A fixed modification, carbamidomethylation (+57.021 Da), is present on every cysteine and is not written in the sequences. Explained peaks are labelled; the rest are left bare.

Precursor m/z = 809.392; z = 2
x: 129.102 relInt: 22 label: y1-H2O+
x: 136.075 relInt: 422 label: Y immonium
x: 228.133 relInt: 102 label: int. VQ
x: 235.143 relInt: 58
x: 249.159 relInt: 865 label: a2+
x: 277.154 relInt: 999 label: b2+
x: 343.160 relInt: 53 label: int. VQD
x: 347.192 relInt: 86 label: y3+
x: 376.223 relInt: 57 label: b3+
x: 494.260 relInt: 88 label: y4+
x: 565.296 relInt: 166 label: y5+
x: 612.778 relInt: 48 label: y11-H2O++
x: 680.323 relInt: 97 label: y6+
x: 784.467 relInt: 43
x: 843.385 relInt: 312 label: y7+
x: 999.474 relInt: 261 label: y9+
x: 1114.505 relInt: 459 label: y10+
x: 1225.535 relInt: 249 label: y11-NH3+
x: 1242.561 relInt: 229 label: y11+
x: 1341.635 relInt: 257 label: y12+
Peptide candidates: {"IYVQDGVYDAFAEK": "99%"}
Calculated mass: 1616.7722 Da
Backbone bonds with an ion: 9 of 13
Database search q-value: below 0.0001
Source protein: Glutarate-semialdehyde dehydrogenase (davD, Q88RC0)
Species: Pseudomonas putida
Order not fixed by the main ion series: I1-Y2, G6-V7, A12-K14

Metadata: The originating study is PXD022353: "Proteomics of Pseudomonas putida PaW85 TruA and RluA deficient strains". Taxonomy: Pseudomonas putida KT2440. Recorded for this sample: strain: PaW85 (KT2440 isogenic); material: whole cells; genotype: rluA deletion; medium: M9 glucose + casamino acids; time: mid-log phase. Peptides were generated by digestion with trypsin. For these measurements the instrument was LTQ Orbitrap XL.